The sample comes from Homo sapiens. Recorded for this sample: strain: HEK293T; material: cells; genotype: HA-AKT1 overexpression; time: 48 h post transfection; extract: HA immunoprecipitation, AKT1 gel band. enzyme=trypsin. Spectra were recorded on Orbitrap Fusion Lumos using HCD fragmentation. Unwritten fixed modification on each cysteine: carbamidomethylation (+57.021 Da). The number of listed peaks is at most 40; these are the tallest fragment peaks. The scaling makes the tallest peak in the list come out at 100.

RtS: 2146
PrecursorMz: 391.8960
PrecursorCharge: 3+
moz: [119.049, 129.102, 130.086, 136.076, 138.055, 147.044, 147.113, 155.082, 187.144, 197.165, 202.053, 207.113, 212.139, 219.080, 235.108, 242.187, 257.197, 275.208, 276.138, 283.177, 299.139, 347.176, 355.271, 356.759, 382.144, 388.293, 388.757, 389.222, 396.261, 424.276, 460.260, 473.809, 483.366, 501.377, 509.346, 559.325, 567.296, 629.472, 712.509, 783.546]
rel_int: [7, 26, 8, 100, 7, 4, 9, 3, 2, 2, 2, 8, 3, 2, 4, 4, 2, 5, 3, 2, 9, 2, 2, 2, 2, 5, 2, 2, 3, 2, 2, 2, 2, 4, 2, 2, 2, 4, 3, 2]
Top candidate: YYAM[Oxidation]KILKK
Certainty: 99%
PTMs: oxidation on M4
Elemental formula: C56H92N12O13S
Calculated mass: 1172.6628 Da
Precursor mass error: +2.9 ppm
Explained intensity: 84%
Measured neutral mass: 1172.666 Da
Stretches of unproven order: none
Fragment ions:
147.113: y1
275.208: y2
388.293: y3
501.377: y4
629.472: y5
388.757: y6++
424.276: y7++
129.102: y1-H2O
130.086: y1-NH3
257.197: y2-H2O
483.366: y4-H2O
712.509: y6-CH4SO
356.759: y6-CH4SO++
783.546: y7-CH4SO
299.139: a2
207.113: int(YA-CO)
219.080: int(AM[Oxidation])
235.108: int(YA)
242.187: int(KI)
276.138: int(M[Oxidation]K)
347.176: int(AM[Oxidation]K)
355.271: int(KIL)
382.144: int(YAM[Oxidation])
389.222: int(M[Oxidation]KI)
460.260: int(AM[Oxidation]KI)
136.076: imm(Y)